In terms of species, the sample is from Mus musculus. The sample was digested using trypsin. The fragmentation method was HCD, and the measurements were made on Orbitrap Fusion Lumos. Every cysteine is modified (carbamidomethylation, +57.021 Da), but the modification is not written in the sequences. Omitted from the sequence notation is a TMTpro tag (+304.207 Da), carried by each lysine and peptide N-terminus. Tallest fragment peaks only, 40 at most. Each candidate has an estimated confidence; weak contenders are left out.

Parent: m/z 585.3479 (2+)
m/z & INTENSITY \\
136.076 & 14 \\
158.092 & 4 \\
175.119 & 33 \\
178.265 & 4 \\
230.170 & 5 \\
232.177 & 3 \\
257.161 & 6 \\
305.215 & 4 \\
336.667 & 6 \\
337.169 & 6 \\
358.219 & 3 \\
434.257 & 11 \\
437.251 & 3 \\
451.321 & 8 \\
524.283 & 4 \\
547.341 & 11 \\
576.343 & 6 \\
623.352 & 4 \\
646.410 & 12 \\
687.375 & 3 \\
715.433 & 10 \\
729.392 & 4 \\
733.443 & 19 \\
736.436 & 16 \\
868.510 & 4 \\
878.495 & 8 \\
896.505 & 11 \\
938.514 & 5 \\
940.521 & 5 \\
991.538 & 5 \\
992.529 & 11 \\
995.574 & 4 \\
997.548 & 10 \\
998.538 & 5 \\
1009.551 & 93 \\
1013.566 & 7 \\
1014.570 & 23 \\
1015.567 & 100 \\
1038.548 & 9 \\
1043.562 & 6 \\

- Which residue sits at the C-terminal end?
  Arginine (R)

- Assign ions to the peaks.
  175.119 is y1 +R; 437.251 is y3 +YV; 524.283 is y4 +S; 623.352 is y5 +V; 736.436 is y6 +I; 434.257 is b1 +E; 547.341 is b2 +I; 646.410 is b3 +V; 733.443 is b4 +S; 896.505 is b5 +Y; 995.574 is b6 +V; 158.092 is y1-NH3; 257.161 is y2-NH3; 715.433 is b4-H2O; 878.495 is b5-H2O; 868.510 is a5; 576.343 is precursor-H2O++; 136.076 is Y immonium; 305.215 is whole tag

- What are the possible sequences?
  1. EIVSYVR | highly likely

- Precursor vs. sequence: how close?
  Expected m/z 585.3461; deviation +3.1 ppm.

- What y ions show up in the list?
  y1, y3, y4, y5 and y6.

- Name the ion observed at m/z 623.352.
  m/z 623.352 corresponds to y5, i.e. the last 5 residues (VSYVR), charge 1+.